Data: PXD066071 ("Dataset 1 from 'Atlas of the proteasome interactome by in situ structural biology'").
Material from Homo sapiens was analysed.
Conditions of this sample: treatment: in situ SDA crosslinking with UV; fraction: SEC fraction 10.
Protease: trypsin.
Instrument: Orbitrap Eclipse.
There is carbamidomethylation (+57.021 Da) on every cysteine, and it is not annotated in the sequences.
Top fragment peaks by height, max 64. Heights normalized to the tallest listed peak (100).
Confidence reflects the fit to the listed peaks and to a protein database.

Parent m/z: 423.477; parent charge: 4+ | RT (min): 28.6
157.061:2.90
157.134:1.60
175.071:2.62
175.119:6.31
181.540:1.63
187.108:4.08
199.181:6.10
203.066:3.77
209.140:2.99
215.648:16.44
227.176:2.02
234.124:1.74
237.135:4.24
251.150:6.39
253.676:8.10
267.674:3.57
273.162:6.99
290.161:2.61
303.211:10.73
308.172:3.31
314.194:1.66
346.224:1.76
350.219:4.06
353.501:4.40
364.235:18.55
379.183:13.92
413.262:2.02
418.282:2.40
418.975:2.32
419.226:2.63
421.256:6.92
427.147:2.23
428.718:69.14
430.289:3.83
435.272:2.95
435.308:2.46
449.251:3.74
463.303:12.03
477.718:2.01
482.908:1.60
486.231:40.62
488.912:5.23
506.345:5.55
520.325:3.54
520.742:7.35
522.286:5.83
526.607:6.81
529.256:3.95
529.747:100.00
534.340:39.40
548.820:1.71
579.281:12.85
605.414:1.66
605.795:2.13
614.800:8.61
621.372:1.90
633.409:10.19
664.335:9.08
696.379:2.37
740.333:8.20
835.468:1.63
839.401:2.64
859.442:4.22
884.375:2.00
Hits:
- LLHVAVSDVN[Ammonia-loss]DDVRR: more likely than not
Precursor neutral mass: 1689.879 Da
Peak assignments: int(SD-CO) 175.071, y1 175.119, int(VS) 187.108, a2 199.181, int(SD) 203.066, int(HV-CO) 209.140, y3 2+ 215.648, b2 227.176, int(HV) 237.135, int(LH) 251.150, b5 2+ 267.674, y4 2+ 273.162, int(HVA) 308.172, y2-NH3 314.194, b3-H2O 346.224, int(LHV) 350.219, y9 3+ 353.501, b3 364.235, y6 2+ 379.183, y3-NH3 413.262, parent-H2O 4+ 418.975, parent-NH3 4+ 419.226, int(LHVA) 421.256, int(DVN[Ammonia-loss]D) 427.147, y7 2+ 428.718, y3 430.289, a4 435.308, b4 463.303, y8-NH3 2+ 477.718, y8 2+ 486.231, y13 3+ 488.912, a5 506.345, y9-H2O 2+ 520.742, y14 3+ 526.607, y9 2+ 529.747, b5 534.340, y10 2+ 579.281, a6 605.414, y11-H2O 2+ 605.795, y11 2+ 614.800, b6 633.409, y12 2+ 664.335, y6-NH3 740.333, b8 835.468, y7-NH3 839.401